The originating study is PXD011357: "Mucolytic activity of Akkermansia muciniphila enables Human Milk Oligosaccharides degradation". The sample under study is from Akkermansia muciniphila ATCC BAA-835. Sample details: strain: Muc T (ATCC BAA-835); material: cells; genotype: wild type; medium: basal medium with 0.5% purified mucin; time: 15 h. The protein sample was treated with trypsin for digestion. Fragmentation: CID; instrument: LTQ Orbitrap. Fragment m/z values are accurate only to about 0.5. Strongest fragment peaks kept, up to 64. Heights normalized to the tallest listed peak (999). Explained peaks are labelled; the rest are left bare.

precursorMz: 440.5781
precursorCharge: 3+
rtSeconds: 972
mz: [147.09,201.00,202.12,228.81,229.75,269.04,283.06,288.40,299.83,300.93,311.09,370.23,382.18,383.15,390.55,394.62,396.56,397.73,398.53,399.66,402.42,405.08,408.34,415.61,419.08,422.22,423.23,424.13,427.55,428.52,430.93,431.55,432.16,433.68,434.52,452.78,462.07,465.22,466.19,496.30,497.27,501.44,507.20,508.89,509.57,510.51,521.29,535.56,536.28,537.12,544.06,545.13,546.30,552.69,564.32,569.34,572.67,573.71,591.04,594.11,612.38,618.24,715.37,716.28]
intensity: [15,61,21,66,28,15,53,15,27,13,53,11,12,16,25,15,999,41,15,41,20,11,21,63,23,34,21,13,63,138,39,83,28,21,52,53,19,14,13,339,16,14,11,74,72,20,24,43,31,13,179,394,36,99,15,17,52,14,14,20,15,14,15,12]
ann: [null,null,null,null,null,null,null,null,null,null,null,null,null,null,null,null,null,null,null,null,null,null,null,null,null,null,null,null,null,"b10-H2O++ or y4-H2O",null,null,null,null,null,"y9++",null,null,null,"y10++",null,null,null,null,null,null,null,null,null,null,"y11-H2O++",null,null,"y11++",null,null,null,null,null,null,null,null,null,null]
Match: GGTLSASGDKISVK 90%
Explained intensity: 21%
Bond coverage: 3 of 13
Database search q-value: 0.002